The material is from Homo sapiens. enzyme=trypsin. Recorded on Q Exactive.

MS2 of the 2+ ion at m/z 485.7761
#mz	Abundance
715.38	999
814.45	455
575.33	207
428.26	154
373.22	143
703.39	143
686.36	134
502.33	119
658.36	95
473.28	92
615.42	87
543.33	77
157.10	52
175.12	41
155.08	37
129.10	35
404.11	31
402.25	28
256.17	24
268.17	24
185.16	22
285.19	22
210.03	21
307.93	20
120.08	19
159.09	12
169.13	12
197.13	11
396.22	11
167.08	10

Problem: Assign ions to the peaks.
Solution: y1 175.12, y4 402.25, y5 473.28, y7 658.36, y8 715.38, y9 814.45, b1 157.10, b2 256.17, a1 129.10, a3 285.19

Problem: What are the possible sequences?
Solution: (+43.01)-LVGGQAGLGR
ID confidence: very likely, 85%

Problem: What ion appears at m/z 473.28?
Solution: The ion observed at m/z 473.28 is y5. It represents the last 5 residues (AGLGR), charge 1+.

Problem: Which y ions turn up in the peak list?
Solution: y1, y4, y5, y7, y8 and y9.

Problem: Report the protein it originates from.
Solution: EMILIN-1 (EMILIN1, Q9Y6C2), residues 779 to 788.